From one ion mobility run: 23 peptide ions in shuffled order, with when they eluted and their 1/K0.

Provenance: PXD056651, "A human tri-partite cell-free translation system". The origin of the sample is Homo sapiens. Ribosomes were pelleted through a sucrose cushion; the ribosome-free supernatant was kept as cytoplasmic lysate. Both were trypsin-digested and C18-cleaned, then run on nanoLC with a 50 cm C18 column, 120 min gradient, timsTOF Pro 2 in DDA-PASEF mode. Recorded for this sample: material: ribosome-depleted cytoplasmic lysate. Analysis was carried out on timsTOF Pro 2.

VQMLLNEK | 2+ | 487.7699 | 43.5 min | 0.819
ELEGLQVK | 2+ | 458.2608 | 41.4 min | 0.792
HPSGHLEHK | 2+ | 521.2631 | 3.0 min | 0.821
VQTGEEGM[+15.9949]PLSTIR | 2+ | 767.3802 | 43.3 min | 0.998
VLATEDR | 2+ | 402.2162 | 13.3 min | 0.751
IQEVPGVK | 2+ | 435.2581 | 31.2 min | 0.764
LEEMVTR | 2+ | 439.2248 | 26.4 min | 0.779
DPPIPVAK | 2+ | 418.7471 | 43.0 min | 0.794
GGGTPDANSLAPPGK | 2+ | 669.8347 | 34.6 min | 0.927
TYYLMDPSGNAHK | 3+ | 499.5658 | 43.4 min | 0.768
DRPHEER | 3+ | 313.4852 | 1.8 min | 0.665
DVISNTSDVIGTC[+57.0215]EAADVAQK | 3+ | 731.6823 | 69.0 min | 0.973
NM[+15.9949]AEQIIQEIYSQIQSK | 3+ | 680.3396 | 104.4 min | 0.898
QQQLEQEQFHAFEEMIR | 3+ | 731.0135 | 79.6 min | 0.935
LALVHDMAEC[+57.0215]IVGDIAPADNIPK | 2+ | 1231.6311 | 98.0 min | 1.328
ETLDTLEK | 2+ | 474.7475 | 31.6 min | 0.808
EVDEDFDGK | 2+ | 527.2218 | 24.8 min | 0.828
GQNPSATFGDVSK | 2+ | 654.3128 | 34.8 min | 0.928
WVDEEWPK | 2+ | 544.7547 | 56.2 min | 0.831
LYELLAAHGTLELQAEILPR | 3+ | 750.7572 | 99.4 min | 1.015
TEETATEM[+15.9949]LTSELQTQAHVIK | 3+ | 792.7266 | 73.8 min | 1.008
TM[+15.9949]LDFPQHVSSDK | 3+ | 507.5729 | 41.5 min | 0.786
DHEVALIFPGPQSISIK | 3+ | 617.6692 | 91.5 min | 0.818